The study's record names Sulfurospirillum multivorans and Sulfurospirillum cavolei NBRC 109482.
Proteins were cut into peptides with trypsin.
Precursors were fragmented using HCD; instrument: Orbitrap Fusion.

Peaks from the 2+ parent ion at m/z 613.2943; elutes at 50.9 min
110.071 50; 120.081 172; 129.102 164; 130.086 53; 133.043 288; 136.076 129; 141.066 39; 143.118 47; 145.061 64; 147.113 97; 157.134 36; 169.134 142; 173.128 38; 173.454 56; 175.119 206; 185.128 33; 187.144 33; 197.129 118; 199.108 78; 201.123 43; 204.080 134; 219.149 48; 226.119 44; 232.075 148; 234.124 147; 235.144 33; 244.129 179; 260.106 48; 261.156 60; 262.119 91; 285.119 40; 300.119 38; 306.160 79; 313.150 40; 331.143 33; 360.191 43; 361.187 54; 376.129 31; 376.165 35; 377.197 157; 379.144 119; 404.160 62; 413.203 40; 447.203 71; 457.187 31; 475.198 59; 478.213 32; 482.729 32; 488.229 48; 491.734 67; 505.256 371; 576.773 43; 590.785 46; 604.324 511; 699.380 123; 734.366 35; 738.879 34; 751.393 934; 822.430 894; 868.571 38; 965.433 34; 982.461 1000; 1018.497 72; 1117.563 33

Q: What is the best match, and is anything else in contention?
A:
- SGVC(cam)AFVQAMR [almost certain, 99%]

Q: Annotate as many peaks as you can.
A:
y1	175.119
y2	306.160
y3	377.197
y4	505.256
y5	604.324
y6	751.393
y7	822.430
y8	982.461
y8^2	491.734
b2	145.061
b3	244.129
b4	404.160
b5	475.198
y4-NH3	488.229
y6-NH3	734.366
y8-NH3	965.433
b3-H2O	226.119
b5-H2O	457.187
a4	376.165
a5	447.203
internal C(cam)A-CO	204.080
internal C(cam)A	232.075
internal VC(cam)	260.106
internal VC(cam)A	331.143
internal C(cam)AF	379.144
internal VC(cam)AF	478.213
immonium F	120.081
immonium C(cam)	133.043

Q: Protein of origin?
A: Succinyl-diaminopimelate desuccinylase (dapE, A0AA86AK03, Sulfurospirillum multivorans), residues 99 to 109.